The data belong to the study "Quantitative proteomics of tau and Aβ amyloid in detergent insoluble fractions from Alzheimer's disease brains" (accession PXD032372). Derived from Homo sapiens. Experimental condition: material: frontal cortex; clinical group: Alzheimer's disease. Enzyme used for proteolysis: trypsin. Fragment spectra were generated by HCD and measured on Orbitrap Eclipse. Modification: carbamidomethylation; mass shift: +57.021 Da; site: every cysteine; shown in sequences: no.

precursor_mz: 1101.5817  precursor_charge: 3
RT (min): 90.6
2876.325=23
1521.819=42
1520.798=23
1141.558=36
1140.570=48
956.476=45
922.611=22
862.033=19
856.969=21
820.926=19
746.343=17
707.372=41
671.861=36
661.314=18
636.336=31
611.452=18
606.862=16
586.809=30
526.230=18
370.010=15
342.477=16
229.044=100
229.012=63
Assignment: RPPEEPPVAAQVAAQVAAPVALPSPPTPSDGGTK
Confidence: strong
Mods: none | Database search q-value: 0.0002 | Organism: Homo sapiens | Measured neutral mass: 3301.723 Da
Explained peaks: 661.314 -> y7, 956.476 -> y10, 1140.570 -> y12, 1520.798 -> y16, 586.809 -> b11++, 636.336 -> b12++, 671.861 -> b13++, 707.372 -> b14++, 820.926 -> b16++